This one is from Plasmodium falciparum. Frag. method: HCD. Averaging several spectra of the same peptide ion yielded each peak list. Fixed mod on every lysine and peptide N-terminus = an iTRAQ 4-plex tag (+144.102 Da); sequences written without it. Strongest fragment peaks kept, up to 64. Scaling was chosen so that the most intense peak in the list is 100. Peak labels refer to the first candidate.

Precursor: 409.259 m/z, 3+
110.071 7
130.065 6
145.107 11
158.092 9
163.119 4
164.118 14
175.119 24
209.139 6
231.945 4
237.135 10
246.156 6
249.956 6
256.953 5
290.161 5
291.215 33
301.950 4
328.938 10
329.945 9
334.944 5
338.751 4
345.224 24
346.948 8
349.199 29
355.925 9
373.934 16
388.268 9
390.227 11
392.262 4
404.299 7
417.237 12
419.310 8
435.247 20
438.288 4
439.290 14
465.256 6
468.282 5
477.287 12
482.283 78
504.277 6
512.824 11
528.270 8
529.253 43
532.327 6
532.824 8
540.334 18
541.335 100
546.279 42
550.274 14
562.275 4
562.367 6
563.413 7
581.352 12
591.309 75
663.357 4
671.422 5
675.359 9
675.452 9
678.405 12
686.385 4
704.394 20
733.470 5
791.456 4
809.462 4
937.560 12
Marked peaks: 291.215: y1 +K, 563.413: y2 +K, 338.751: y3++ +L, 439.290: y5++ +SN, 512.824: y6++ +F, 349.199: b2 +GF, 550.274: b4 +SN, 663.357: b5 +L, 468.282: b6++ +K, 145.107: tag ion
Top hit: GFSNLKK
Confidence: 90%
PTMs: only the fixed ones
Molecular formula: C48[13C]9H96N13[15N]3O13
Theoretical neutral mass: 1224.7556 Da
Cleavages seen: 5 of 6